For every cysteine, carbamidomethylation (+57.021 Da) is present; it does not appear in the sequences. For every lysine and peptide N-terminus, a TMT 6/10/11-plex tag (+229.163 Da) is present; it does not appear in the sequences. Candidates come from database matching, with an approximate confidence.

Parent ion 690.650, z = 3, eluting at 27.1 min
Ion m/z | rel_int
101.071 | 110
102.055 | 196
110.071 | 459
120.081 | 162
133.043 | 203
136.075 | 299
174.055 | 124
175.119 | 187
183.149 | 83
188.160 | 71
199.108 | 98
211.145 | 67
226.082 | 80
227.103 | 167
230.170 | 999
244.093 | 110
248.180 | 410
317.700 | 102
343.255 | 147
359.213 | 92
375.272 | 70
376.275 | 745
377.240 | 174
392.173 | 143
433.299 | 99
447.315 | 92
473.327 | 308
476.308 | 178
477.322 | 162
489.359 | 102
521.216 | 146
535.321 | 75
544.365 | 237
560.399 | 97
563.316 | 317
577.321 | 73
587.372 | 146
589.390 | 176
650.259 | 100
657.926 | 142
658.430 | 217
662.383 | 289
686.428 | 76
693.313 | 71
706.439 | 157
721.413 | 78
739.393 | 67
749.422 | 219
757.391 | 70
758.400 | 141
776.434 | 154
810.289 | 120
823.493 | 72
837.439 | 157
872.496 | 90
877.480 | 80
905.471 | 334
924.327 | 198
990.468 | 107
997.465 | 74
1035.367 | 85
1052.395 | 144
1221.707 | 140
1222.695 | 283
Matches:
#1 FWVNELQNCEEGCR [secure]
Mods: only the fixed ones | Calculated mass: 2068.9298 Da | Matched intensity: 38% | Backbone bonds with an ion: 12 of 13 | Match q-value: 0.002 | Protein: Ras-related protein Rab-24 (RAB24, A0A8V0Y4A4) | Position in protein: 183-196 | Species: Gallus gallus | Measured neutral mass: 2068.928 Da | Order not fixed by the main ion series: G12-C13
Peaks accounted for: 101.071 [Q immonium]; 102.055 [E immonium]; 120.081 [F immonium]; 133.043 [C(cam) immonium]; 175.119 [y1]; 230.170 [intact tag]; 377.240 [b1]; 392.173 [y3]; 521.216 [y4]; 535.321 [a2]; 563.316 [b2]; 650.259 [y5]; 662.383 [b3]; 776.434 [b4]; 810.289 [y6]; 877.480 [a5]; 905.471 [b5]; 924.327 [y7]; 1035.367 [y8-NH3]; 1052.395 [y8]

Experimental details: The sample under study is from Gallus gallus. Conditions of this sample: strain: specific-pathogen-free chicken; material: bursa of Fabricius; fraction: 8. Digestion enzyme: trypsin. Precursors were fragmented using HCD; instrument: Q Exactive Plus.